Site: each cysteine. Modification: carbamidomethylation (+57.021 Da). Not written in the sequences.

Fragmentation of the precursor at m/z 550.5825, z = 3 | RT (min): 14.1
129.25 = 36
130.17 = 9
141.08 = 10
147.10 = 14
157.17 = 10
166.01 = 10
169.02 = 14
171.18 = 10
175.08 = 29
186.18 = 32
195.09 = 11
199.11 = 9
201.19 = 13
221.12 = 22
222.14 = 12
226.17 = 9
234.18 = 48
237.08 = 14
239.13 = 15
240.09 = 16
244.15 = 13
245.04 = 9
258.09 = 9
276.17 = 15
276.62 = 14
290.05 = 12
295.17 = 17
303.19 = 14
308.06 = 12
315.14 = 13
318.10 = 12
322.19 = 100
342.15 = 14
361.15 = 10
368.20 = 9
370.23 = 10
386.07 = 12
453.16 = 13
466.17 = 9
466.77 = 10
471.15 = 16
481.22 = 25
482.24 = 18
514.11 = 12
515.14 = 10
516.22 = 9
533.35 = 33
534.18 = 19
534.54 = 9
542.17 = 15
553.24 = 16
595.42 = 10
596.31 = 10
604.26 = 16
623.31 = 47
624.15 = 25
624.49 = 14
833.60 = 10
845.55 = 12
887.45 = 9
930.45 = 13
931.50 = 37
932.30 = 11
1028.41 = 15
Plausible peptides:
- HGSQAAAPPPEDEEKS - 99%
Theoretical neutral mass: 1648.7329 Da | Precursor error: -4.4 ppm | Bond coverage: 6 of 15 | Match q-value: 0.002 | Taxon: Prymnesium parvum | Neutral mass: 1648.726 Da | Order taken from the database: H1-G2, S3-A5, P9-E14, K15-S16
Fragment ions: 195.09: b2; 234.18: y2; 276.62: b6++; 481.22: b5; 623.31: b7; 624.15: b7 isotope; 930.45: y8

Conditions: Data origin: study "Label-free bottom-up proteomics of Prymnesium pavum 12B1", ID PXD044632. The specimen is from Prymnesium parvum. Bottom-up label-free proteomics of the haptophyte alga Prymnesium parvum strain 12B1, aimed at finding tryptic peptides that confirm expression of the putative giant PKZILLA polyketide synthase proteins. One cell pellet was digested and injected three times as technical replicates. Proteins were proteolysed with trypsin. Run on Orbitrap Fusion, fragmented with HCD. Fragment masses are of low resolution, good to about 0.5 m/z.